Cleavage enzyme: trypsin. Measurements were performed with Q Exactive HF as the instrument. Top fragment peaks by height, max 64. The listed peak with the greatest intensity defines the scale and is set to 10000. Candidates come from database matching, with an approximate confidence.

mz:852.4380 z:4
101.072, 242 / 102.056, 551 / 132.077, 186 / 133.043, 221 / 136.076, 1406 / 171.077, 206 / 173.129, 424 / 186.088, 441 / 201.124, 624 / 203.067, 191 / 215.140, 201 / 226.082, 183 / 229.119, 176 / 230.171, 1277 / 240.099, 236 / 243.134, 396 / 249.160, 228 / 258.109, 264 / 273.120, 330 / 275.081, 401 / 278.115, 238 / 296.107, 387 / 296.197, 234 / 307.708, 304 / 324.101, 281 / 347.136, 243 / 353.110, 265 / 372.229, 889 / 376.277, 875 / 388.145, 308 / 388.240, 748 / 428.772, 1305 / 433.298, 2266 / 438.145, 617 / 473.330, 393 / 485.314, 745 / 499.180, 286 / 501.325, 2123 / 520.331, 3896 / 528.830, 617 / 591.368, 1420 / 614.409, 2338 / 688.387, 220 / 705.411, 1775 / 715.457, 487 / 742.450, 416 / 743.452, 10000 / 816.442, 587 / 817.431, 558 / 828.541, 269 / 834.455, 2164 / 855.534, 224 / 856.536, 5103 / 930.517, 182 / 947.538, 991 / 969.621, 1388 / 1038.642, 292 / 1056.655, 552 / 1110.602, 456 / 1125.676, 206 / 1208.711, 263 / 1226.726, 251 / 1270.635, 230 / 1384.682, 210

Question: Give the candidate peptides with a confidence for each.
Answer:
1) [+229.1629]-SAILEILSSTVEDSGQYNC[+57.0215]YIENASGK[+229.1629] - very strong, 99%

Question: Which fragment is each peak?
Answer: b5+ 743.452, b6+ 856.536, y3+ 520.331, b4+ 614.409, y2+ 433.298, y6+ 834.455, b3+ 501.325, y5+ 705.411, y4+ 591.368, immonium Y 136.076, b7+ 969.621, whole tag 230.171, y7+ 947.538, y1+ 376.277, b2+ 388.240, internal-LS 201.124, internal-YNC[+57.0215] 438.145, y6-H2O+ 816.442, y6-NH3+ 817.431, b8+ 1056.655, immonium E 102.056, a5+ 715.457, y8+ 1110.602, internal-GQ 186.088, internal-LS-CO 173.129, internal-NC[+57.0215] 275.081, internal-LE 243.134, a3+ 473.330, internal-C[+57.0215]Y-CO 296.107, internal-SGQ 273.120, internal-DSGQ 388.145, b8-H2O+ 1038.642, internal-C[+57.0215]Y 324.101, a6+ 828.541, b10-H2O+ 1226.726, immonium Q 101.072, internal-YN 278.115, y9+ 1270.635, immonium C(cam) 133.043, y5-NH3+ 688.387, y10+ 1384.682, b9-H2O+ 1125.676, internal-LE-CO 215.140, internal-DS 203.067, y7-NH3+ 930.517, internal-VE 229.119

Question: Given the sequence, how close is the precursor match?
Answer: Calc. m/z 852.4327, error +6.3 ppm.